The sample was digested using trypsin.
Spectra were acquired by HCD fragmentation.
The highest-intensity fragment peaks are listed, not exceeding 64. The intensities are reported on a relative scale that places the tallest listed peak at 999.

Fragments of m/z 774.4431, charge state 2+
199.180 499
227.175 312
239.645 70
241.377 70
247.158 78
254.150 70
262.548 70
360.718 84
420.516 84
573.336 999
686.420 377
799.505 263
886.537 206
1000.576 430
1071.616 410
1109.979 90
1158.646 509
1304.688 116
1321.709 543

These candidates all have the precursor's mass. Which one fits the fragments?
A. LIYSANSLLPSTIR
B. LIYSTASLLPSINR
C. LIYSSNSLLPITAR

The answer is A, LIYSANSLLPSTIR. b and y ion matches: 9 for A, 4 for B and 4 for C.

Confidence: 99%
Peak labels: y5 at 573.34; y6 at 686.42; y7 at 799.51; y8 at 886.54; y9 at 1000.58; y10 at 1071.62; y11 at 1158.65; y12 at 1321.71; b2 at 227.18; y12-NH3 at 1304.69; a2 at 199.18